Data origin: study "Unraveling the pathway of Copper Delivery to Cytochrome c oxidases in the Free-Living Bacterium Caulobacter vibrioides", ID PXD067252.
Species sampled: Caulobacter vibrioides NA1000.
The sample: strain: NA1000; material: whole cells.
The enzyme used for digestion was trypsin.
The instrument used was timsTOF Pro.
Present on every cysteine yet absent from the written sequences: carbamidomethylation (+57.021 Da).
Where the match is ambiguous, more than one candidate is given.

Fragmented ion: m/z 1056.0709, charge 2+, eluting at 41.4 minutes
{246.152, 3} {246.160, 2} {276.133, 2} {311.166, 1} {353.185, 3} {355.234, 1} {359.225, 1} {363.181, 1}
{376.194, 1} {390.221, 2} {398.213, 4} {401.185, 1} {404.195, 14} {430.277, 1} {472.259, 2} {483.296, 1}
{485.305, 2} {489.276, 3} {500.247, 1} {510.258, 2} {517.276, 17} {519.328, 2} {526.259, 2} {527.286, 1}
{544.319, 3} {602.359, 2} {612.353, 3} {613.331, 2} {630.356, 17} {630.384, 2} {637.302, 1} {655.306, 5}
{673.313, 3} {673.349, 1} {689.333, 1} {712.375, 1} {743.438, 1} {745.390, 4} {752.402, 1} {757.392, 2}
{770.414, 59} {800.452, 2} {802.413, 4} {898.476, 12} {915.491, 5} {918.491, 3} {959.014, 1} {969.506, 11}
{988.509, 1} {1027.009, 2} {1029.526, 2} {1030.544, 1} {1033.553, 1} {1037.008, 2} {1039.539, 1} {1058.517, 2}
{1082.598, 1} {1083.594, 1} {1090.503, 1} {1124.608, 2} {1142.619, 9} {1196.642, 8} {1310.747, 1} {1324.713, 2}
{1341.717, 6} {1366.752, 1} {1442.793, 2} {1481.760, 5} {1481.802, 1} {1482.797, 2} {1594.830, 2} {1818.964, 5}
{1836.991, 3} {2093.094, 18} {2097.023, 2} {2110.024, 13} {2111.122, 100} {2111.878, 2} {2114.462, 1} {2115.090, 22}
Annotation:
* 246.160 = y2+ +AR
* 430.277 = y4+ +AI
* 544.319 = y5+ +N
* 770.414 = y7+ +PE
* 898.476 = y8+ +Q
* 969.506 = y9+ +A
* 1082.598 = y10+ +I
* 1196.642 = y11+ +N
* 1366.752 = y13+ +GL
* 1481.760 = y14+ +N[+0.9840]
* 1594.830 = y15+ +L
* 918.491 = y17++ +QL
* 276.133 = b2+ +FQ
* 404.195 = b3+ +Q
* 517.276 = b4+ +L
* 630.356 = b5+ +L
* 745.390 = b6+ +N[+0.9840]
* 802.413 = b7+ +G
* 915.491 = b8+ +L
* 1029.526 = b9+ +N
* 1142.619 = b10+ +I
* 1341.717 = b12+ +AQ
* 527.286 = y5-NH3+
* 752.402 = y7-H2O+
* 1818.964 = y17-NH3+
* 500.247 = b4-NH3+
* 612.353 = b5-H2O+
* 613.331 = b5-NH3+
* 1124.608 = b10-H2O+
* 1324.713 = b12-NH3+
* 376.194 = a3+
* 2111.122 = precursor+
* 355.234 = int(QLL)
* 1083.594 = y10+ isotope
Best hit: FQQLLN[+0.9840]GLNIAQPENAIAR
Certainty: 0.99
PTMs: deamidation on N6
Chemical formula: C93H151N27O29
Calculated monoisotopic mass: 2110.1171 Da
Intensity explained: 71%
Bonds covered: 14 of 18
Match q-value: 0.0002
Protein match: Carbamoyl phosphate synthase large chain (carB, Q9A4D6)
Position in protein: 690-708
Precursor neutral mass: 2110.127 Da
Stretches of unproven order: F1-Q2, P13-E14, A16-I17, A18-R19